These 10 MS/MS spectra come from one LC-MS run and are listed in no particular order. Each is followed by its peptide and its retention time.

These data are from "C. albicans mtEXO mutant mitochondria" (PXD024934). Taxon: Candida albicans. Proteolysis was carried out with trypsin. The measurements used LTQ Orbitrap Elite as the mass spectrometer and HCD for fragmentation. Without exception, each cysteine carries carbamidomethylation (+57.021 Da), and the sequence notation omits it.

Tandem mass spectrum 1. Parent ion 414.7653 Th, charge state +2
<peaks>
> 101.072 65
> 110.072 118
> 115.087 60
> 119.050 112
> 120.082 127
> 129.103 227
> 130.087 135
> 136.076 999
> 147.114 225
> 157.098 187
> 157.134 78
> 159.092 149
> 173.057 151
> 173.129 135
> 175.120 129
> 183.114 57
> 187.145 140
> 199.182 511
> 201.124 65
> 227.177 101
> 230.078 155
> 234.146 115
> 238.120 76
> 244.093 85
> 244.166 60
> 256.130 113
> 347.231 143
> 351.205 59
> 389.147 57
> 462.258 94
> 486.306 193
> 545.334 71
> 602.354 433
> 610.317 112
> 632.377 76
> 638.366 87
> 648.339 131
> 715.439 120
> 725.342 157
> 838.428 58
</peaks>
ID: LLGPTLSK
Reliability: 0.99
Identified fragments: 129.103 = y1-H2O, 130.087 = y1-NH3, 147.114 = y1, 199.182 = a2, 227.177 = b2, 234.146 = y2, 238.120 = internal GPT-H2O, 256.130 = internal GPT, 347.231 = y3, 545.334 = y5, 602.354 = y6, 715.439 = y7
RT: 51.6 min

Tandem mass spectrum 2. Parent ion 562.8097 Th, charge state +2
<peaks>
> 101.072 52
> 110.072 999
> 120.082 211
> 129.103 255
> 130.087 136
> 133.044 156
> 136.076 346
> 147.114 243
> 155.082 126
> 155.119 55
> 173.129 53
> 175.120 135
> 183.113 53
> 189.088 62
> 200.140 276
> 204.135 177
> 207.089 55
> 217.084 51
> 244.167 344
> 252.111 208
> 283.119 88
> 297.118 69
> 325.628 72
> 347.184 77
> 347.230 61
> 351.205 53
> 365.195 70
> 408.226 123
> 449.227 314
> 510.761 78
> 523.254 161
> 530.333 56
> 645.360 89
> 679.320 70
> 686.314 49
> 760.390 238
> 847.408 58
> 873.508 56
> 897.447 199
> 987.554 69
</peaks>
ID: HNIAENVSIK
Reliability: 0.99
Identified fragments: 110.072 = immonium H, 129.103 = y1-H2O, 130.087 = y1-NH3, 147.114 = y1, 252.111 = b2, 347.184 = b3-H2O, 347.230 = y3, 365.195 = b3, 679.320 = b6, 847.408 = b8-H2O, 873.508 = y8, 987.554 = y9
RT: 38.4 min

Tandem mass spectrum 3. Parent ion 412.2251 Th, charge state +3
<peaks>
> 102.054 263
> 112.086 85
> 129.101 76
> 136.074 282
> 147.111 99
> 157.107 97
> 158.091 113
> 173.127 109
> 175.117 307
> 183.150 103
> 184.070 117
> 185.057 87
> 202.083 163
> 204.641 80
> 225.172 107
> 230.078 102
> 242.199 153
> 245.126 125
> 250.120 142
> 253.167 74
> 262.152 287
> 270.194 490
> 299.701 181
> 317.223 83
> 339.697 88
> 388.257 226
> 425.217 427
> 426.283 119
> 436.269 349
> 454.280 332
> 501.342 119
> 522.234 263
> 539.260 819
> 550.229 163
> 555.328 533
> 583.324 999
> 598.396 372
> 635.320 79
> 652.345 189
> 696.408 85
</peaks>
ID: RLPSELNYSR
Reliability: 0.99
Identified fragments: 136.074 = immonium Y, 158.091 = y1-NH3, 175.117 = y1, 242.199 = a2, 245.126 = y2-NH3, 253.167 = b2-NH3, 262.152 = y2, 270.194 = b2, 425.217 = y3, 426.283 = a4, 436.269 = b4-H2O, 454.280 = b4, 522.234 = y4-NH3, 539.260 = y4, 555.328 = a5, 583.324 = b5, 635.320 = y5-NH3, 652.345 = y5, 696.408 = b6
RT: 46.0 min

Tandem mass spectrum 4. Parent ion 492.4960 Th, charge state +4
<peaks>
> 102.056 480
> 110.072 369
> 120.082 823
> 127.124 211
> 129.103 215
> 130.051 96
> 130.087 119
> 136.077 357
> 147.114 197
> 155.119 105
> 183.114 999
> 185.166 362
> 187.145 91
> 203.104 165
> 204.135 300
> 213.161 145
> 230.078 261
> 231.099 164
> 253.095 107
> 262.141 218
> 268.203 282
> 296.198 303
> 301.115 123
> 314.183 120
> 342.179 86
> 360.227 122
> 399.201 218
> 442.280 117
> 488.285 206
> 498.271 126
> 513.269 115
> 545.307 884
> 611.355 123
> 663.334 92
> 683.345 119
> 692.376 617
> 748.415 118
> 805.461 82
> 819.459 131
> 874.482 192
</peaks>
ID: VIDNAETEEFAHLVHDK
Reliability: 0.99
Identified fragments: 102.056 = immonium E, 110.072 = immonium H, 120.082 = immonium F, 129.103 = y1-H2O, 130.087 = y1-NH3, 147.114 = y1, 185.166 = a2, 213.161 = b2, 262.141 = y2, 301.115 = internal DNA, 399.201 = y3, 498.271 = y4, 513.269 = b5, 611.355 = y5, 663.334 = y11^2, 748.415 = y6, 819.459 = y7
RT: 84.8 min

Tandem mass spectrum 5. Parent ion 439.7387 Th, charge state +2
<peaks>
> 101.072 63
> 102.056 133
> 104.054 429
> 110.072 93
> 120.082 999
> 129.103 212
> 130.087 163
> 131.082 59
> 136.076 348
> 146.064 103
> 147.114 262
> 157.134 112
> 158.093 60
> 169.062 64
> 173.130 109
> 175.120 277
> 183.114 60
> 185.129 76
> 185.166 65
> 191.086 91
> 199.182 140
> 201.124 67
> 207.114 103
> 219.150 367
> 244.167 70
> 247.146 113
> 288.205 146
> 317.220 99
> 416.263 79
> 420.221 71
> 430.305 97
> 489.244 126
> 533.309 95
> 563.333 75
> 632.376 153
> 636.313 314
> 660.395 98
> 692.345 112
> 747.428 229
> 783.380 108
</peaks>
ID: MSTELGIK
Reliability: 0.99
Identified fragments: 102.056 = immonium E, 104.054 = immonium M, 129.103 = y1-H2O, 130.087 = y1-NH3, 147.114 = y1, 191.086 = a2, 317.220 = y3, 430.305 = y4, 660.395 = y6, 747.428 = y7
RT: 49.4 min

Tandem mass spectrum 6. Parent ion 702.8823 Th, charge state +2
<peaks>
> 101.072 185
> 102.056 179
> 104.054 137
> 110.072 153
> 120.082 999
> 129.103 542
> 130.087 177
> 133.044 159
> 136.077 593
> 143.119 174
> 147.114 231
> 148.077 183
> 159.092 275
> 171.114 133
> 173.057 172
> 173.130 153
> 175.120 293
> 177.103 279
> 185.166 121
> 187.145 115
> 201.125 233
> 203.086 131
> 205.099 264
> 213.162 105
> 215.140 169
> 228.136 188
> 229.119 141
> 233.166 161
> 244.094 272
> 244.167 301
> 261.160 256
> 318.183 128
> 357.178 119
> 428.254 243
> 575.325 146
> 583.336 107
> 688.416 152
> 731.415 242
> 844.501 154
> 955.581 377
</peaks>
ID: GFLNELGVFPSPK
Reliability: 0.99
Identified fragments: 102.056 = immonium E, 120.082 = immonium F, 129.103 = y1-H2O, 130.087 = y1-NH3, 147.114 = y1, 177.103 = a2, 205.099 = b2, 244.167 = y2, 318.183 = b3, 357.178 = internal LNE, 428.254 = y4, 575.325 = y5, 731.415 = y7, 844.501 = y8
RT: 134.6 min

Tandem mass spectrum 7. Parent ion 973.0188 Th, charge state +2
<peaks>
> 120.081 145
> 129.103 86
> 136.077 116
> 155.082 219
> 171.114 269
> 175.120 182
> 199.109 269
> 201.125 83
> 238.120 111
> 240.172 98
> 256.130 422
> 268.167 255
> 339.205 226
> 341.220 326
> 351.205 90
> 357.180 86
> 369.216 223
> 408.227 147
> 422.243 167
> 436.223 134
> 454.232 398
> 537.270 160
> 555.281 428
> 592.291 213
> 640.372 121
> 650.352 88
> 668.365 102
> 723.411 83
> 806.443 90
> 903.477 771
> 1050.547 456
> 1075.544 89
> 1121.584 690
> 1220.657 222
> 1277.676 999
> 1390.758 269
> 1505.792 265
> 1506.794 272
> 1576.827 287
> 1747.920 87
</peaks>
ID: TPGLADIGVAFPTIGSICR
Reliability: 0.99
Identified fragments: 120.081 = immonium F, 155.082 = internal PG, 171.114 = a2, 175.120 = y1, 199.109 = b2, 201.125 = internal SI, 238.120 = b3-H2O, 256.130 = b3, 268.167 = internal PGL, 339.205 = internal PGLA, 341.220 = a4, 351.205 = b4-H2O, 357.180 = internal GLAD, 369.216 = b4, 422.243 = b5-H2O, 454.232 = internal PGLAD, 537.270 = b6-H2O, 555.281 = b6, 592.291 = y5, 640.372 = a7, 650.352 = b7-H2O, 668.365 = b7, 806.443 = b9-H2O, 903.477 = y8, 1050.547 = y9, 1121.584 = y10, 1220.657 = y11, 1277.676 = y12, 1390.758 = y13, 1505.792 = y14, 1506.794 = y14 iso1, 1576.827 = y15
RT: 143.9 min

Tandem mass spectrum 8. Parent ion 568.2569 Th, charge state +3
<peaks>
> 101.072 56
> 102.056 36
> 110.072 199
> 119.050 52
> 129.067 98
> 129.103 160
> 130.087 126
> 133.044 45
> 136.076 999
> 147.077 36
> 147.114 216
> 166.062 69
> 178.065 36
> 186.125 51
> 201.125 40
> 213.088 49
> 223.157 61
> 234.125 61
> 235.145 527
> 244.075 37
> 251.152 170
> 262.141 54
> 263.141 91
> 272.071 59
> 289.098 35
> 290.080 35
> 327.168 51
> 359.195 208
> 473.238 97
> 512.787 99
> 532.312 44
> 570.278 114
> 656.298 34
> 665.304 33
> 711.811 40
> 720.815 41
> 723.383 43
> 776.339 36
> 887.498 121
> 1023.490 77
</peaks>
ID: YVECQGQDHINPDK
Reliability: 0.99
Identified fragments: 101.072 = immonium Q, 102.056 = immonium E, 110.072 = immonium H, 129.103 = y1-H2O, 130.087 = y1-NH3, 133.044 = immonium C(cam), 136.076 = immonium Y, 147.114 = y1, 213.088 = internal PD, 223.157 = internal HI-CO, 235.145 = a2, 251.152 = internal HI, 262.141 = y2, 263.141 = b2, 272.071 = internal EC-H2O, 289.098 = internal CQ, 290.080 = internal EC, 359.195 = y3, 473.238 = y4, 656.298 = y11^2, 711.811 = y12-H2O^2, 720.815 = y12^2, 723.383 = y6, 1023.490 = y9
RT: 30.2 min

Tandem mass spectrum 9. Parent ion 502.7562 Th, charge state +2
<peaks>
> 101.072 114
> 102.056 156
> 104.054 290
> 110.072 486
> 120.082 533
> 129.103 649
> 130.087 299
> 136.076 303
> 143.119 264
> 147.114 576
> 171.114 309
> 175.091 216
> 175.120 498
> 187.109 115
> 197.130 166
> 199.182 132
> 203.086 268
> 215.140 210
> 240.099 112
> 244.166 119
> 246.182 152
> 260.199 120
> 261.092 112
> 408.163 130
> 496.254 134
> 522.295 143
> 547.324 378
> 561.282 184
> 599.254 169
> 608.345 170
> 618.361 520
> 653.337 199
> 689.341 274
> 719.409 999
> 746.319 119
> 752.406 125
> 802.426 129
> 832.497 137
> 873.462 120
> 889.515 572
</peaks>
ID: MAIQAWER
Reliability: 0.99
Identified fragments: 101.072 = immonium Q, 102.056 = immonium E, 104.054 = immonium M, 175.091 = a2, 175.120 = y1, 203.086 = b2, 561.282 = y4, 689.341 = y5, 802.426 = y6, 873.462 = y7
Looks chimeric with: IGITASALTR (2+), giving 171.114 = b2, 547.324 = y5, 618.361 = y6, 719.409 = y7, 832.497 = y8, 889.515 = y9
RT: 66.3 min

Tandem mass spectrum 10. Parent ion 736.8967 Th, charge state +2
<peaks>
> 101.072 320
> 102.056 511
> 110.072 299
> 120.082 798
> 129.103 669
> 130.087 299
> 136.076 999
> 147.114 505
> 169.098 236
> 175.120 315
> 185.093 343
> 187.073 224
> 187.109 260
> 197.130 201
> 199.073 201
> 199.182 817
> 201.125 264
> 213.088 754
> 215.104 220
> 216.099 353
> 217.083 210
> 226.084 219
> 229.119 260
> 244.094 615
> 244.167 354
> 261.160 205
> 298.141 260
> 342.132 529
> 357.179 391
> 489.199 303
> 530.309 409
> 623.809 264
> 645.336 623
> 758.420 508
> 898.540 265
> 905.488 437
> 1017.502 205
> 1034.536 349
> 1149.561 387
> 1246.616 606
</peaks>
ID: LIPDEFIDQINR
Reliability: 0.99
Identified fragments: 101.072 = immonium Q, 102.056 = immonium E, 120.082 = immonium F, 175.120 = y1, 199.182 = a2, 342.132 = internal PDE, 357.179 = internal IDQ, 489.199 = internal PDEF, 530.309 = y4, 623.809 = y10^2, 645.336 = y5, 758.420 = y6, 905.488 = y7, 1017.502 = y8-NH3, 1034.536 = y8, 1149.561 = y9, 1246.616 = y10
RT: 113.9 min